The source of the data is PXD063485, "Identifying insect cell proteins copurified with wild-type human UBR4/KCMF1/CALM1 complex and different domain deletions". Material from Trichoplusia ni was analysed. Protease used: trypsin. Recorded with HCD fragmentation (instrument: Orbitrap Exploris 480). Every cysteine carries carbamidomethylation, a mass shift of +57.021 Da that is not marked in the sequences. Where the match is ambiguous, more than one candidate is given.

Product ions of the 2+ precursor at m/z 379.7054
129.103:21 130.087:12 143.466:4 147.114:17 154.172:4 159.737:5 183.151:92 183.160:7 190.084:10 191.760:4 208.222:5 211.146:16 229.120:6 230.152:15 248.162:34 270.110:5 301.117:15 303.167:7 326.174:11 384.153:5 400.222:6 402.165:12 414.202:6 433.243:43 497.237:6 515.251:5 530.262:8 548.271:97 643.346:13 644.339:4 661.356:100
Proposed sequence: PLDGQTK
Match confidence: 0.99
Mods: none | Elemental formula: C32H55N9O12 | From protein: Succinate dehydrogenase [ubiquinone] flavoprotein subunit, mitochondrial (LOC113493067, A0A7E5VEH7) | Residues: 601-607 | Species: Trichoplusia ni | Precursor neutral mass: 757.396 Da | Order taken from the database: G4-Q5
Peaks accounted for: 129.103 -> y1-H2O, 130.087 -> y1-NH3, 147.114 -> y1, 183.151 -> a2, 211.146 -> b2, 229.120 -> LD internal, 230.152 -> y2-H2O, 248.162 -> y2, 301.117 -> DGQ internal, 326.174 -> b3, 402.165 -> DGQT internal, 414.202 -> LDGQ internal, 433.243 -> y4, 530.262 -> y5-H2O, 548.271 -> y5, 643.346 -> y6-H2O, 661.356 -> y6